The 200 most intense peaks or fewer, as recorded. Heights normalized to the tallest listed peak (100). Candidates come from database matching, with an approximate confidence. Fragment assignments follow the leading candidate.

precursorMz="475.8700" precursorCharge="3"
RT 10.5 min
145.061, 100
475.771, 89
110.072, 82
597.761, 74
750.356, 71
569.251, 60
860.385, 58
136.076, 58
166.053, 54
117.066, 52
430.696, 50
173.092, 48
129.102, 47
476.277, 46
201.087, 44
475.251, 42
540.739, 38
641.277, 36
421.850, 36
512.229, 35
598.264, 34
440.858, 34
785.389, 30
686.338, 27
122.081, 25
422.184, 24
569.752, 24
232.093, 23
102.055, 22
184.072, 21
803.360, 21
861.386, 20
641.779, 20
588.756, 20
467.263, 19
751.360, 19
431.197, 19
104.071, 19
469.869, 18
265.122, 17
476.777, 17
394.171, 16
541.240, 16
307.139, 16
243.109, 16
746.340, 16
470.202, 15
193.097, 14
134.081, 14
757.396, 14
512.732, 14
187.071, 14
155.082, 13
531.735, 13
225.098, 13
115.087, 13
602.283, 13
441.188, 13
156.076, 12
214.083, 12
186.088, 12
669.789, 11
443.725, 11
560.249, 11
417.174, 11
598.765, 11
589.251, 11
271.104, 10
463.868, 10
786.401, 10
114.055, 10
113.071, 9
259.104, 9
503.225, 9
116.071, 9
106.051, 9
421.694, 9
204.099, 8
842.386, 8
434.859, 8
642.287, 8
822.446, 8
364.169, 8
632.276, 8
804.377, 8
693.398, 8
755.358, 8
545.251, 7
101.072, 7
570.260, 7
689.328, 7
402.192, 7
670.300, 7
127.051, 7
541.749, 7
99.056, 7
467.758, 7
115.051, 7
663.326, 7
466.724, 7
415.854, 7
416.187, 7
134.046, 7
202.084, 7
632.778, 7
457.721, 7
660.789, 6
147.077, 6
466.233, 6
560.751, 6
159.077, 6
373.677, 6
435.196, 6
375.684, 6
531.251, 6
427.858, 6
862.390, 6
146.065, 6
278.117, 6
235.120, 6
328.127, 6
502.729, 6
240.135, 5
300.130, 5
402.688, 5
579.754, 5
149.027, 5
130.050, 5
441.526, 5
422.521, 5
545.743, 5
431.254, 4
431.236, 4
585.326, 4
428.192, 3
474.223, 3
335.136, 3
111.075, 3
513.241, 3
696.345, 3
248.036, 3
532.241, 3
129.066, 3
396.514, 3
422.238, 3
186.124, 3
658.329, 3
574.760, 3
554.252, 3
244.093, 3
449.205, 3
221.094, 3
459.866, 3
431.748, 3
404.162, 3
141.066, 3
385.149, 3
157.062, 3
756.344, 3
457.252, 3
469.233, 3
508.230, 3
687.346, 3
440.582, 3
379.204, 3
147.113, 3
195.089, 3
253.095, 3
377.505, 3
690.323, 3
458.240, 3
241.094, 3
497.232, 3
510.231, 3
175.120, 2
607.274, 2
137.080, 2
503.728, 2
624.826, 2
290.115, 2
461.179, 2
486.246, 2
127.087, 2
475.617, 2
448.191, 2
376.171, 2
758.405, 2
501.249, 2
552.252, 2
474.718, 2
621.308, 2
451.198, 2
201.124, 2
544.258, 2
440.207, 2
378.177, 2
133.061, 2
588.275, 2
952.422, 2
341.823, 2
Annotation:
y1: 106.05
y2: 243.11
y4: 417.17
y7: 689.33
y8: 746.34
y8²⁺: 373.68
y9: 803.36
y10: 860.39
y10²⁺: 430.70
y11²⁺: 512.23
y12²⁺: 540.74
y13²⁺: 569.25
y14²⁺: 597.76
y15²⁺: 641.28
y16²⁺: 669.79
b2: 145.06
b3: 232.09
b16²⁺: 660.79
y2-H2O: 225.10
y10-H2O²⁺: 421.69
y11-H2O²⁺: 503.23
y12-H2O²⁺: 531.74
y13-H2O²⁺: 560.25
y14-H2O²⁺: 588.76
y15-H2O²⁺: 632.28
b2-H2O: 127.05
b3-H2O: 214.08
b4-H2O: 271.10
b5-H2O: 328.13
b6-H2O: 385.15
a2: 117.07
a3: 204.10
precursor-H2O³⁺: 469.87
internal-GG: 115.05
internal-GSG-H2O: 184.07
internal-GK: 186.12
internal-GY-CO: 193.10
internal-GSG: 202.08
internal-GY: 221.09
internal-GSGG: 259.10
internal-GGGY: 335.14
imm. H: 110.07
imm. Y: 136.08
imm. H 13C: 111.08
imm. Y 13C: 137.08
b2 13C: 146.07
y10²⁺ 13C: 431.20
precursor-H2O³⁺ 13C: 470.20
y11-H2O²⁺ 13C: 503.73
y11²⁺ 13C: 512.73
y12-H2O²⁺ 13C: 532.24
y12²⁺ 13C: 541.24
y13-H2O²⁺ 13C: 560.75
y13²⁺ 13C: 569.75
y14²⁺ 13C: 598.26
y14²⁺ 13C2: 598.77
y15-H2O²⁺ 13C: 632.78
y15²⁺ 13C: 641.78
y10 13C: 861.39
y10 13C2: 862.39
Possible sequences: {"SGSGGGYGGGSGKSSHS": "99%"}
PTMs: none
Chemical formula: C55H84N20O25
Matched intensity: 46%
Precursor neutral mass: 1424.588 Da
Stretches of unproven order: S11-K13

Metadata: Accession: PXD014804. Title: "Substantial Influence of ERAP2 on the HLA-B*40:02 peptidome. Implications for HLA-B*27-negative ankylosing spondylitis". Sample source (organism): Homo sapiens. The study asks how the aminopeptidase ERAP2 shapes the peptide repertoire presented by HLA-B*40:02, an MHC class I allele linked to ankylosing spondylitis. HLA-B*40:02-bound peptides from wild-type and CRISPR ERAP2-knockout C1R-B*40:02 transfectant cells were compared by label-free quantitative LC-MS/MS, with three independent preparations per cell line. The sample: strain: HMy2.C1R transfected with HLA-B*40:02; material: B lymphoblastoid cells; extract: HLA class I-bound peptides (W6/32 immunoaffinity, acid elution). Digestion: none; peptides measured without protease treatment. The fragmentation method was HCD, and the measurements were made on Q Exactive.